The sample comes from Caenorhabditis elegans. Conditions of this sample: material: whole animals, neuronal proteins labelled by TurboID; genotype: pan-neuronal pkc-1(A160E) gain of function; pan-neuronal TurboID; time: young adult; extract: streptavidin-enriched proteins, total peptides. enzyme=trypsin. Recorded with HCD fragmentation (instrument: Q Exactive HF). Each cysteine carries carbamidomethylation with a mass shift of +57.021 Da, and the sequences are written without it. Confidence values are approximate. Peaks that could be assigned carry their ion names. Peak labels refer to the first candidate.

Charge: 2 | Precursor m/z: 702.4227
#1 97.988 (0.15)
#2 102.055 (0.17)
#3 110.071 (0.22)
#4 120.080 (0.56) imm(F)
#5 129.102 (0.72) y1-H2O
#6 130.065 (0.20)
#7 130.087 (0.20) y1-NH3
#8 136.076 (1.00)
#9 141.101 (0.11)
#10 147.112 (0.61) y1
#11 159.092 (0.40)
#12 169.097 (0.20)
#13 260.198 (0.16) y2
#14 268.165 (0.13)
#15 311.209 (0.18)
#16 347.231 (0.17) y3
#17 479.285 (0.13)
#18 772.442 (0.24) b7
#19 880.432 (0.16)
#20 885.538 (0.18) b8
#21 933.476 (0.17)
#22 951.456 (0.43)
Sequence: RIGQAFVIATSLK
ID confidence: probable
Mods: none | Theoretical neutral mass: 1402.8296 Da | Intensity explained: 44% | From protein: Large ribosomal subunit protein eL6 (rpl-6, P47991) | Protein's organism: Caenorhabditis elegans | Neutral mass: 1402.831 Da | Order not fixed by the main ion series: R1-V7, A9-T10